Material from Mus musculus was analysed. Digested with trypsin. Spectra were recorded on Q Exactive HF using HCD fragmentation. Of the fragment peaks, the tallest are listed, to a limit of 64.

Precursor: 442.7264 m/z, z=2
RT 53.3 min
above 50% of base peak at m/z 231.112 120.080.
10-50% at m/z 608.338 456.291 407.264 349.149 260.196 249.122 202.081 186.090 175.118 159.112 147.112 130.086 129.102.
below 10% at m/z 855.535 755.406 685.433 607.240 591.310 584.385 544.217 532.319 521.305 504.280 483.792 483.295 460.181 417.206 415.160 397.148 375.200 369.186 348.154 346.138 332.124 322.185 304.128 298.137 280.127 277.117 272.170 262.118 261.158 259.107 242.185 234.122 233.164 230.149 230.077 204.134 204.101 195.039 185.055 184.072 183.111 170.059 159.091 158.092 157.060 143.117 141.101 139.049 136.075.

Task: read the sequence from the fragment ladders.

A precursor at m/z 442.7264 with charge 2+ means a neutral mass of 883.438 Da.

Reading the y ions from the C-terminus, with water plus a proton (19.018) as the start:
y1 147.112: +128.094 = K
y2 260.196: +113.084 = L/I
y3 407.264: +147.068 = F
y4 521.305: +114.041 = N
y5 608.338: +87.033 = S
y6 755.406: +147.068 = F
Whole peptide (MH+) minus the last y ion: 129.04 = E

Match: EFSNFLK, calculated mass 883.444 Da. Note that the steps do not separate L from I.

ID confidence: almost certain, 99%
Labelled peaks: 120.080: imm(F); 129.102: y1-H2O; 130.086: y1-NH3; 147.112: y1; 184.072: internal-SN-H2O; 202.081: internal-SN; 234.122: internal-NF-CO; 242.185: y2-H2O; 249.122: a2; 259.107: b2-H2O; 260.196: y2; 261.158: y4²⁺; 262.118: internal-NF; 277.117: b2; 346.138: b3-H2O; 349.149: internal-FSN; 375.200: internal-NFL; 407.264: y3; 460.181: b4-H2O; 504.280: y4-NH3; 521.305: y4; 591.310: y5-NH3; 608.338: y5; 755.406: y6